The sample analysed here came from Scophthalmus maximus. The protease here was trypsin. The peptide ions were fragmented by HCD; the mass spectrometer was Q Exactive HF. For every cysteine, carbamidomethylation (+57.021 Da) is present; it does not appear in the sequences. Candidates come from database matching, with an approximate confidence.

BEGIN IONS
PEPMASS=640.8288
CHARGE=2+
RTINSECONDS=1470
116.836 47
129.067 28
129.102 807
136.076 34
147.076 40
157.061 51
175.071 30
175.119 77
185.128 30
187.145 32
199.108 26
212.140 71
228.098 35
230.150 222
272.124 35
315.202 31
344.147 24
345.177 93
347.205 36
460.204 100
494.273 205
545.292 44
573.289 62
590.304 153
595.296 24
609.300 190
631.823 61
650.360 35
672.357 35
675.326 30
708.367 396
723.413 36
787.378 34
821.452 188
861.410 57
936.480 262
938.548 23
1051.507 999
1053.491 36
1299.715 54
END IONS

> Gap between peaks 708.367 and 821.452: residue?
For a gap of 113.085, the match is leucine or isoleucine (L/I), with residue mass 113.084.

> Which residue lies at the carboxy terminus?
Arginine, written R.

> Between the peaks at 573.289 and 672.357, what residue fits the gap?
Peak-to-peak difference 99.068; matches valine (V), residue mass 99.068.

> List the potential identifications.
TKDDIVDFATR 99%

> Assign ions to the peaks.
[(175.119, "y(1)"), (212.140, "b(2)-H2O"), (230.150, "b(2)"), (344.147, "internal-DDI"), (345.177, "b(3)"), (347.205, "y(3)"), (460.204, "b(4)"), (494.273, "y(4)"), (545.292, "a(5)"), (573.289, "b(5)"), (590.304, "y(10)++"), (609.300, "y(5)"), (631.823, "parent-H2O++"), (672.357, "b(6)"), (708.367, "y(6)"), (787.378, "b(7)"), (821.452, "y(7)"), (936.480, "y(8)"), (1051.507, "y(9)")]

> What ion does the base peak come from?
The ion y(9) gives the peak at m/z 1051.507; it corresponds to the last 9 residues (DDIVDFATR), charge 1+.

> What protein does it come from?
Protein disulfide-isomerase TMX3 (F2P81_021771, A0A6A4RZU2), residues 359 to 369; it is shared, with other genes numbering 2.

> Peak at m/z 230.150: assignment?
m/z 230.150 is labelled b(2), which refers to the first 2 residues (TK), charge 1+.